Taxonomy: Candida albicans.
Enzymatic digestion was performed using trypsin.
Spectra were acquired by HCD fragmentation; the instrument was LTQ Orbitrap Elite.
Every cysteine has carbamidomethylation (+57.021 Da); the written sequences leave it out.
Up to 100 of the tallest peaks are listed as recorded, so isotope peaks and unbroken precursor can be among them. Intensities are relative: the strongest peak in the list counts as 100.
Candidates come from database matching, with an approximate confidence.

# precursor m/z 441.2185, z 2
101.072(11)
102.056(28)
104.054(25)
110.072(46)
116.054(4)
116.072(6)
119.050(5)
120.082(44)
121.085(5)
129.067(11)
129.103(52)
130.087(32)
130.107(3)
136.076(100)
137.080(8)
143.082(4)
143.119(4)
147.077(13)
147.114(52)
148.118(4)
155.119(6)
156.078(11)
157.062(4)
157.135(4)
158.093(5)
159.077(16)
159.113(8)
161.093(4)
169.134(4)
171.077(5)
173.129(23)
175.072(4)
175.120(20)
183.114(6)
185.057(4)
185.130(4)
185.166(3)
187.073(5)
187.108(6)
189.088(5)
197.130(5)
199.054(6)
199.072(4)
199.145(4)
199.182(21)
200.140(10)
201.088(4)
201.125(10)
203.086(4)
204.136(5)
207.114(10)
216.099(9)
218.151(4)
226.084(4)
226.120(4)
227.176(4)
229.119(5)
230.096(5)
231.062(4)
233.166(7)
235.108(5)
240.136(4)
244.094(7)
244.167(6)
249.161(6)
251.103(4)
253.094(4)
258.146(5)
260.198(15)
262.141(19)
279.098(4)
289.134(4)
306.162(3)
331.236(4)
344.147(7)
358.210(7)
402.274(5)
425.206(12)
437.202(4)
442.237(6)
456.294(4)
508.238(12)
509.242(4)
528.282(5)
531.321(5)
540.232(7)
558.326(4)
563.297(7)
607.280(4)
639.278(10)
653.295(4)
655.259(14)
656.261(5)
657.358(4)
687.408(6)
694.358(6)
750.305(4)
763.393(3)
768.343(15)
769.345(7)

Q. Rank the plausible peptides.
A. ILDDYDK (prob. 99%)

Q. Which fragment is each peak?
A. 136.08 Imm-Y, 129.10 y1-H2O, 147.11 y1, 130.09 y1-NH3, 199.18 a2, 262.14 y2, 768.34 y6, 655.26 y5, 425.21 y3, 137.08 Imm-Y isotope, 540.23 y4, 344.15 int(LDD), 769.35 y6 isotope, 656.26 y5 isotope, 227.18 b2, 148.12 y1 isotope, 130.11 y1-H2O isotope

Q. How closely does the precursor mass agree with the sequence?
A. A theoretical m/z of 441.2162 puts the error at +5.3 ppm.